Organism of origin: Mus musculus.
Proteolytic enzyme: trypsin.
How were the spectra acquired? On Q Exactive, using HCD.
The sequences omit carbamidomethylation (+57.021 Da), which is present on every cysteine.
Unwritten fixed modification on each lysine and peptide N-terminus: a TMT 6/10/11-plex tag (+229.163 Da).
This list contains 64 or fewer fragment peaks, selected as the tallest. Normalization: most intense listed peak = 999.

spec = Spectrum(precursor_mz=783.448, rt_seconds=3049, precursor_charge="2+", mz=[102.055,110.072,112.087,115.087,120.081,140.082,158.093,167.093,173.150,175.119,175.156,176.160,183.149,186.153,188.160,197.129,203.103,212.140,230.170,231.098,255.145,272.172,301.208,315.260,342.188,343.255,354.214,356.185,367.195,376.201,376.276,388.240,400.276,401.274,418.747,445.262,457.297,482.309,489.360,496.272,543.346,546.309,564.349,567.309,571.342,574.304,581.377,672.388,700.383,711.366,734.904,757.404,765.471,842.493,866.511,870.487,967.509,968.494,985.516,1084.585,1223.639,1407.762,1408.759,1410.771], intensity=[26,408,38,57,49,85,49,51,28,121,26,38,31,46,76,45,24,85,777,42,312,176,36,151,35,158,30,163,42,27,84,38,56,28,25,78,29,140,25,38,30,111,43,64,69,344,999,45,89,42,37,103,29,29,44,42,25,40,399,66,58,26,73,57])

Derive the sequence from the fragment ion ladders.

For precursor m/z 783.448 and charge 2+: neutral mass 1564.881 Da.

y ions: C-terminus first, starting mass water plus a proton (19.018):
y1 175.119: +156.101 = R
y2 272.172: +97.053 = P
y4 482.309: +210.137 = a mass that would fit L/I + P
y5 581.377: +99.068 = V
y ion 866.511: +285.134 = a mass that would fit E + R, or V + W
y ion 1223.639: +357.128 = a gap, left open
MH+ - last y ion: 342.25 = L/I with the terminal +229.16

b ladder (N-terminus first), start = proton (1.007):
b1 343.255: +342.248 = L/I with the terminal +229.16
b2 400.276: +57.021 = G
b3 457.297: +57.021 = G
b4 571.342: +114.045 = N
b5 700.383: +129.041 = E
b6 757.404: +57.021 = G
b7 870.487: +113.083 = L/I
b8 985.516: +115.029 = D
b9 1084.585: +99.069 = V

That gives LGGNEGLDV[210.137 Da]PR; these steps do not settle the rest. L stands for leucine or isoleucine, which have the same mass.

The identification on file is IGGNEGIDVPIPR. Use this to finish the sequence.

210.137: PI, 210.137 by calculation
Its calculated mass is 1564.878 Da, and the precursor gives 1564.881.

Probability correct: 99%
Fragment matches: immonium E 102.055, immonium R-NH3 112.087, y1-NH3 158.093, y1 175.119, int VP 197.129, cleaved tag 230.170, y2-NH3 255.145, y2 272.172, a1 315.260, b1 343.255, b2 400.276, b3 457.297, y4 482.309, a4 543.346, y5-NH3 564.349, b4 571.342, y5 581.377, a5 672.388, b5 700.383, b6 757.404, a7 842.493, y8 866.511, b7 870.487, b8-H2O 967.509, b8-NH3 968.494, b8 985.516, b9 1084.585, y12 1223.639